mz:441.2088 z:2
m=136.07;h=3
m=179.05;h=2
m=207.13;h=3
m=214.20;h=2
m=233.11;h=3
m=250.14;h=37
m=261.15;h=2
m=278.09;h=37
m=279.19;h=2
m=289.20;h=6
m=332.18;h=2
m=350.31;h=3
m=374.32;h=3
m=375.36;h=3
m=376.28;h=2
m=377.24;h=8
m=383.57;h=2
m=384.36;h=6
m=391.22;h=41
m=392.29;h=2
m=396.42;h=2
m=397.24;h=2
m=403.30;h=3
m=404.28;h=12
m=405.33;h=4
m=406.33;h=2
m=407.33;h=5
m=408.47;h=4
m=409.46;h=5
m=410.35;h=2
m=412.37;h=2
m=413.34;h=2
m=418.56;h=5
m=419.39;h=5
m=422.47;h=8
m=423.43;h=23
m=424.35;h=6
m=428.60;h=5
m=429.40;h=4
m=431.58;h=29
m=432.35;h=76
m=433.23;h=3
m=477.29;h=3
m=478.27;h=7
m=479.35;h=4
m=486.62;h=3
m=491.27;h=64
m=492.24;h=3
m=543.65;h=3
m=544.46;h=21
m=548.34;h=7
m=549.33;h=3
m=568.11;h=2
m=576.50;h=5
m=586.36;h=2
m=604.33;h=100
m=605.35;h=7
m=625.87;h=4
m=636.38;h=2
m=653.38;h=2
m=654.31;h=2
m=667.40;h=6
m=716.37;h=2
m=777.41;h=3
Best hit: NYLSN[+0.9840]NR (probable, 85%); else NYLSNN[+0.9840]R (outside chance, 10%)
PTMs: deamidation on N5; Molecular formula: C36H56N12O14; Monoisotopic mass: 880.4039 Da; Precursor mass error: -1.0 ppm; Share of listed intensity explained: 64%; Bond coverage: 4 of 6; Organism: Clostridioides difficile; Observed mass: 880.403 Da
Fragment matches, assuming the first:
immonium Y 136.07
a2 250.14
b2-NH3 261.15
b2 278.09
y2 289.20
b3 391.22
b3 iso1 392.29
y3 404.28
y3 iso1 405.33
precursor-H2O++ 432.35
b4 478.27
y4 491.27
y4 iso1 492.24
y5-H2O 586.36
y5 604.33
y5 iso1 605.35

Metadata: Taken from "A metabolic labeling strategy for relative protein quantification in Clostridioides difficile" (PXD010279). Species of origin: Clostridioides difficile 630. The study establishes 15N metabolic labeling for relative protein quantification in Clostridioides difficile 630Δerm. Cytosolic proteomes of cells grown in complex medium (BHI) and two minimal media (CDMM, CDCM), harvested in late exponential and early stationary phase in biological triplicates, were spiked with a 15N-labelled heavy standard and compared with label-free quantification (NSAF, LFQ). Experimental condition: strain: 630Δerm; material: cells; extract: cytosolic protein fraction; medium: brain heart infusion (BHI) complex medium; time: late exponential phase; internal standard: 15N-labelled cells grown on 15N-CDCM. Proteolysis was carried out with trypsin. Instrument: LTQ Orbitrap Velos; fragmentation: CID. Fragment tolerance: 0.5 m/z.